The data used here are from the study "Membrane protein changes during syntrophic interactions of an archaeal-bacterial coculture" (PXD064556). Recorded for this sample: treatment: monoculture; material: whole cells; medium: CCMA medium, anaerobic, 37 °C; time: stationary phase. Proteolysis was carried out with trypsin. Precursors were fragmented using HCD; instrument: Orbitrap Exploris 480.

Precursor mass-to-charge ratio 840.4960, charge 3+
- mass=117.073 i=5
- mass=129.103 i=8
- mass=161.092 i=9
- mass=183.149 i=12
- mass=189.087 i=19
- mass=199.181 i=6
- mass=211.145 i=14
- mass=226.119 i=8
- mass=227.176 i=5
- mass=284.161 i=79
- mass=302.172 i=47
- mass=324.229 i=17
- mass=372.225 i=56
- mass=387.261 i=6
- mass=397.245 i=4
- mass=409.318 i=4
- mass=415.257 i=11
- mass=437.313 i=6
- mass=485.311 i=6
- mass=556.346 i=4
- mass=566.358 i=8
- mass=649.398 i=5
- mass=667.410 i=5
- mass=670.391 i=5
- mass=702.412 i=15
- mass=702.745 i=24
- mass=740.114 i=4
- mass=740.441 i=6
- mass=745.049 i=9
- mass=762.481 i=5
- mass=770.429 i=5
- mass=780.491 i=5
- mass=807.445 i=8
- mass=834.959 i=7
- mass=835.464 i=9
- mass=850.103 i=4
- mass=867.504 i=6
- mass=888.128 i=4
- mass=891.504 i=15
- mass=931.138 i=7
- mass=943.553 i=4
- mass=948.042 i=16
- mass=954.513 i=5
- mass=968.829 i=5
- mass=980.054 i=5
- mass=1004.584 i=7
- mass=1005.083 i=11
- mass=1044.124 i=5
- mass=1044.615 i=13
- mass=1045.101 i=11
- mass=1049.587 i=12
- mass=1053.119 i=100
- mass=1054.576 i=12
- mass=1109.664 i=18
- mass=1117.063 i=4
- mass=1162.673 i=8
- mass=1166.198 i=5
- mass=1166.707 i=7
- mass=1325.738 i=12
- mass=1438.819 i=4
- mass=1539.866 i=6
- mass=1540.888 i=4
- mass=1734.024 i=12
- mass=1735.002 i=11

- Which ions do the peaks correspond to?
  372.225	y3
485.311	y4
556.346	y5
670.391	y6
807.445	y7
1049.587	y9
1162.673	y10
1325.738	y11
1438.819	y12
1539.866	y13
834.959	y14^2+
891.504	y15^2+
948.042	y16^2+
1004.584	y17^2+
1053.119	y18^2+
1109.664	y19^2+
1166.198	y20^2+
189.087	b2
302.172	b3
415.257	b4
129.103	y1-H2O
284.161	b3-H2O
397.245	b4-H2O
161.092	a2
387.261	a4
183.149	internal LP-CO
199.181	internal IL-CO
211.145	internal LP
226.119	internal PQ
227.176	internal IL
324.229	internal ILP
437.313	internal ILPL
566.358	internal PLLLE
835.464	y14^2+ isotope
1005.083	y17^2+ isotope
1166.707	y20^2+ isotope

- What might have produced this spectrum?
  TSILPLLLETLYINKHNALPQK
Confidence: secure
Other contenders: none

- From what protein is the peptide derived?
  Phenylalanine--tRNA ligase beta subunit (pheT, Q6LXU2, Methanococcus maripaludis), residues 424 to 445.

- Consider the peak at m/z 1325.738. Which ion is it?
  The ion observed at m/z 1325.738 is y11. It represents the last 11 residues (YINKHNALPQK), charge 1+.

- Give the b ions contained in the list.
  b2, b3 and b4.